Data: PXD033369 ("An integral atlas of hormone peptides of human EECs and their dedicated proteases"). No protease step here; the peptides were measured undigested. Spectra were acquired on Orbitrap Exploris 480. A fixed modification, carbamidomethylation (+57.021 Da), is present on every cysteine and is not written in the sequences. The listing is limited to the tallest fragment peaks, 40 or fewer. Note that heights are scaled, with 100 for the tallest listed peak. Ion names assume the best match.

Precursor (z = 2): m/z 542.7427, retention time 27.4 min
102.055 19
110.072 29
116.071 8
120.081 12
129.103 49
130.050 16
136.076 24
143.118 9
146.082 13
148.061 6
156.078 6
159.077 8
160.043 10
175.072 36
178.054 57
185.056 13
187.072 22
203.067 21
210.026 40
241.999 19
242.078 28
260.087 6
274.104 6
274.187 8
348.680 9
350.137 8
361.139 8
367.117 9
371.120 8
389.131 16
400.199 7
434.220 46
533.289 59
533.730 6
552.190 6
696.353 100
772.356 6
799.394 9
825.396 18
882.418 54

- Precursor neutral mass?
  1083.471 Da, from (m/z − 1.00728) × 2.

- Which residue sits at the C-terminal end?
  Valine (V).

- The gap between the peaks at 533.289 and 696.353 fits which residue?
  Gap: 163.064 | Match: tyrosine (Y) | Residue mass: 163.063

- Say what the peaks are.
  102.055 (E immonium); 136.076 (Y immonium); 159.077 (GE-CO internal); 175.072 (a2); 185.056 (b2-H2O); 187.072 (GE internal); 203.067 (b2); 242.078 (b3-H2O); 260.087 (b3); 274.104 (SGE internal); 274.187 (y2); 348.680 (y5^2); 350.137 (GEY internal); 361.139 (a4); 371.120 (b4-H2O); 389.131 (b4); 434.220 (y3); 533.289 (y4); 696.353 (y5); 825.396 (y6); 882.418 (y7)

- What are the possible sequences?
  DSGEYVCRV
Match confidence: 99%